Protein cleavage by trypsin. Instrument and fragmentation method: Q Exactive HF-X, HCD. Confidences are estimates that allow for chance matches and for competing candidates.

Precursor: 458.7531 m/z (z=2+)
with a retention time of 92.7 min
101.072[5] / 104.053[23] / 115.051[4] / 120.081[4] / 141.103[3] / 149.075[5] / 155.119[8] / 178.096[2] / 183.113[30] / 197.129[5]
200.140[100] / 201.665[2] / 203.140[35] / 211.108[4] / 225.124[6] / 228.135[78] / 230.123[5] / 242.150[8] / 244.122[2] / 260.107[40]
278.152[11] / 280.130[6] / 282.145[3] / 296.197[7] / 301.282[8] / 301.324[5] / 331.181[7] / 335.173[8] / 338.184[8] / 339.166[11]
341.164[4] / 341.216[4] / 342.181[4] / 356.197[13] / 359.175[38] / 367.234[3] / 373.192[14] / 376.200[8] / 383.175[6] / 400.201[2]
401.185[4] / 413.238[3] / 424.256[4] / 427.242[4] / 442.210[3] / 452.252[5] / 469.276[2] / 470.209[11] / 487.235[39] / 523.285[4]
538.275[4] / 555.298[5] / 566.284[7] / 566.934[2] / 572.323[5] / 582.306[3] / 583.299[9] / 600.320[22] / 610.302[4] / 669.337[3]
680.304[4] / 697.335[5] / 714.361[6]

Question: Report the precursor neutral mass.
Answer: A neutral mass of 915.492 Da follows from (m/z − 1.00728) × 2.

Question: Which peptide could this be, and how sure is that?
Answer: NLMQLNLA [very high, 98%]

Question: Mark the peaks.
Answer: immonium Q (101.07); immonium M (104.05); a2 (200.14); y2 (203.14); b2-NH3 (211.11); b2 (228.14); int QL (242.15); int MQ (260.11); a3 (331.18); b3-H2O (341.16); int LNL (341.22); int QLN (356.20); b3 (359.18); int LMQ (373.19); y4-NH3 (413.24); int QLNL (469.28); b4-NH3 (470.21); b4 (487.24); a5 (572.32); b5-H2O (582.31); b5 (600.32); b6-NH3 (697.34); b6 (714.36)

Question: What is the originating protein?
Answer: Prolargin (PRELP, P51888), residues 222 to 229.

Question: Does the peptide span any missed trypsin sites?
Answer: None were missed.

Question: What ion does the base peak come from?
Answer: m/z 200.140 is assigned as a2, that is, the first 2 residues (NL), charge 1+, minus CO.

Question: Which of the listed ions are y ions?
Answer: y2.